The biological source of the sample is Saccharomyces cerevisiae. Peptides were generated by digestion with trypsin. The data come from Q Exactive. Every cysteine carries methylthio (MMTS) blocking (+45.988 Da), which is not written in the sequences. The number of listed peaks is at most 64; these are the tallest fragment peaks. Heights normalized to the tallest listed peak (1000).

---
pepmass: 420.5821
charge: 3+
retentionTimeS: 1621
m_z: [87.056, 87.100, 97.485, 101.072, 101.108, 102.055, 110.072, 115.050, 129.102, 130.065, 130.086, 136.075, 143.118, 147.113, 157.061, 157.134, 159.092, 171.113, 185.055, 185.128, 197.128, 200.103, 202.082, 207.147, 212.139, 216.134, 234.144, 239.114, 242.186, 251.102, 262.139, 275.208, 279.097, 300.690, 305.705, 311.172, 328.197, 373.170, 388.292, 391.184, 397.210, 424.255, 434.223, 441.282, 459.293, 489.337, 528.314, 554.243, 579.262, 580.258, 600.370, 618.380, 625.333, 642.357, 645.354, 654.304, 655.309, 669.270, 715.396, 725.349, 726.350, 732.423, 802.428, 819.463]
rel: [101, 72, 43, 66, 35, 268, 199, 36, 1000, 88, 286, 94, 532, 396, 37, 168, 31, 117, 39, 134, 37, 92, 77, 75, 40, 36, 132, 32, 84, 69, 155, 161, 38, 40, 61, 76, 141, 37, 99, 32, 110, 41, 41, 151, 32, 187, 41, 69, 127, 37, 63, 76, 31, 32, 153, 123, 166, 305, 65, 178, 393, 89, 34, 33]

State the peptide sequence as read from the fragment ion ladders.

The 3+ precursor at m/z 420.5821 corresponds to a neutral mass of 1258.724 Da.

With water plus a proton (19.018) as the starting point, the y ladder from the C-terminus reads:
y1 147.113: +128.095 = K
y2 275.208: +128.095 = K
y3 388.292: +113.084 = L/I
y4 489.337: +101.045 = T
y5 618.380: +129.043 = E
y6 732.423: +114.043 = N
y7 819.463: +87.040 = S
Gap between the last y ion and the whole peptide (MH+): 440.27 = a gap of unknown composition

Start at 1.007 (a proton) and follow the b series from the N-terminus:
b? 328.197: +327.190 = a gap of unknown composition
b? 441.282: +113.085 = L/I
b? 528.314: +87.032 = S
b? 642.357: +114.043 = N

Partial sequence: [327.190 Da]LSNETLKK. L is written for L/I.

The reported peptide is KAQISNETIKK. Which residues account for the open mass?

KAQ weighs 327.191, for the gap of 327.190.
Whole peptide: calculated 1258.725 Da, measured 1258.724.

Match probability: 0.99
Peak annotations: 147.113 = y1 +K, 275.208 = y2 +K, 388.292 = y3 +I, 489.337 = y4 +T, 618.380 = y5 +E, 732.423 = y6 +N, 819.463 = y7 +S, 328.197 = b3 +KAQ, 441.282 = b4 +I, 528.314 = b5 +S, 642.357 = b6 +N, 129.102 = y1-H2O, 130.086 = y1-NH3, 600.370 = y5-H2O, 300.690 = y5-H2O^2+, 715.396 = y6-NH3, 802.428 = y7-NH3, 311.172 = b3-NH3, 424.255 = b4-NH3, 212.139 = b4-H2O^2+, 625.333 = b6-NH3, 101.108 = a1, 87.056 = imm N, 101.072 = imm Q, 102.055 = imm E